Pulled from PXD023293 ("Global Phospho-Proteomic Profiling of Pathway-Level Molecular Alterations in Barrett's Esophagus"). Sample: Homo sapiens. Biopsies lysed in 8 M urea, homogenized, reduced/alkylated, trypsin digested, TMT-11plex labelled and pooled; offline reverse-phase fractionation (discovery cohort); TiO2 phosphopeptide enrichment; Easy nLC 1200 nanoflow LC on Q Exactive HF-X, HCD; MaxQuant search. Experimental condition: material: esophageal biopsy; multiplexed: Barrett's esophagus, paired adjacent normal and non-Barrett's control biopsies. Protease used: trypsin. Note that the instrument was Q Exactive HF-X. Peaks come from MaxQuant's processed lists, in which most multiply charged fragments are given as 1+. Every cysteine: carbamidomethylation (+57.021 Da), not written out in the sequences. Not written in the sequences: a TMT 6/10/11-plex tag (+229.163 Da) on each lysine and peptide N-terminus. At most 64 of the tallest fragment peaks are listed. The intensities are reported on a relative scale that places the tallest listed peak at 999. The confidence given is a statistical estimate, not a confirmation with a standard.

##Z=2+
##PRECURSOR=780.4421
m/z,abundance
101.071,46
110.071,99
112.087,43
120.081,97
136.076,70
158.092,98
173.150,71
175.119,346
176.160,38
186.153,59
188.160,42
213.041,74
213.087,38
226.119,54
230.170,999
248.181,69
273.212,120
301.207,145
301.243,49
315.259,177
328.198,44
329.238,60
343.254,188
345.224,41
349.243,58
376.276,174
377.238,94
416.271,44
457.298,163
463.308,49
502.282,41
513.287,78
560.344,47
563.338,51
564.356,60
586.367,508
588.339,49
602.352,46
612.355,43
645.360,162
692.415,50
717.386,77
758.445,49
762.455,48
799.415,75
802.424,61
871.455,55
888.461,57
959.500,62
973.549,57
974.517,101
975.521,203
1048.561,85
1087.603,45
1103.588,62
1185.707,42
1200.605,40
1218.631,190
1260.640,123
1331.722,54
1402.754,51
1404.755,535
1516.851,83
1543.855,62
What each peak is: {"y_1": 175.119, "y_3": 345.224, "y_5": 586.367, "y_10": 1103.588, "b_1": 343.254, "b_2": 457.298, "b_3": 588.339, "b_4": 645.360, "b_5": 758.445, "b_7": 974.517, "b_8": 1087.603, "y_1-NH3": 158.092, "y_3-NH3": 328.198, "y_11-NH3": 1200.605, "a_1": 315.259, "a_3": 560.344, "imm Q": 101.071, "imm R-NH3": 112.087, "cleaved tag": 230.170}
Putative IDs:
1. LNMGITDLQGLR (prob. 0.99)
Mods: only the fixed ones; Formula: C64[13C]4H119N18[15N]O20S; Theoretical neutral mass: 1558.8704 Da; Precursor error: -0.5 ppm; Share of listed intensity explained: 46%; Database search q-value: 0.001; Measured neutral mass: 1558.870 Da